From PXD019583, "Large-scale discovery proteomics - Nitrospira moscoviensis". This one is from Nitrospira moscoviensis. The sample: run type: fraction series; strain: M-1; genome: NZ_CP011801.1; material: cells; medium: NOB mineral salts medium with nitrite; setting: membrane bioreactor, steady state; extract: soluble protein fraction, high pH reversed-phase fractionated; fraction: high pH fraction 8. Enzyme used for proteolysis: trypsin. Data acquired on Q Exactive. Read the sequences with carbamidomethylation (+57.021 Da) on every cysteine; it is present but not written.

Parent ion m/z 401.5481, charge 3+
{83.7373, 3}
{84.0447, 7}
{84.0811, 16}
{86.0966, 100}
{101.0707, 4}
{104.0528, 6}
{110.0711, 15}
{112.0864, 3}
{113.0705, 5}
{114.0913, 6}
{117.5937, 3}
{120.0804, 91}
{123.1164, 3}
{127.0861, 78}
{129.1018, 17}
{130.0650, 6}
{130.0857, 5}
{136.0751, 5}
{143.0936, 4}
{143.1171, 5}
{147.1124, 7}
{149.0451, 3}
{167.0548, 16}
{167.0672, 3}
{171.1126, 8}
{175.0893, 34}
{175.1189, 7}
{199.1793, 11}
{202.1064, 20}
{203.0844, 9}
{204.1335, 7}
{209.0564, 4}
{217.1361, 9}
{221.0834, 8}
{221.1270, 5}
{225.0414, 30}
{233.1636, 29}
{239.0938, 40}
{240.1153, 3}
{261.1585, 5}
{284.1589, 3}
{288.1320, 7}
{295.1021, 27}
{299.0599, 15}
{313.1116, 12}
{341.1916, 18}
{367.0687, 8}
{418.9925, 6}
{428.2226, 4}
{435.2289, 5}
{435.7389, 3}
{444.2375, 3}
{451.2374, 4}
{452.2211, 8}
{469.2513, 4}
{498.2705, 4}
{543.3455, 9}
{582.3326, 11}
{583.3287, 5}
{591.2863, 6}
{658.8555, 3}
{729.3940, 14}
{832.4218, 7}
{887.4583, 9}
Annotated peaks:
imm. Q-NH3: 84.0447
imm. K-NH3: 84.0811
imm. L/I: 86.0966
imm. Q: 101.0707
imm. M: 104.0528
imm. H: 110.0711
imm. F: 120.0804
y1-H2O: 129.1018
y1-NH3: 130.0857
int(LG-CO): 143.1171
y1: 147.1124
int(LG): 171.1126
a2: 175.0893
b2: 203.0844
y2: 204.1335
int(FL-CO): 233.1636
int(FL): 261.1585
y3: 341.1916
y8-H2O++: 435.2289
y8++: 444.2375
y4-H2O: 451.2374
y4-NH3: 452.2211
y4: 469.2513
y5: 582.3326
y6: 729.3940
y8: 887.4583
Likeliest peptide: AMLGTFLQHGK (99%)
Mods: none
Monoisotopic mass: 1201.6278 Da
Share of listed intensity explained: 53%
Bond coverage: 8 of 10
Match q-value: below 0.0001
From protein: Putative CRISPR-associated protein Cas8a1/Csx13 (NITMOv2_1505, A0A0K2GAE4)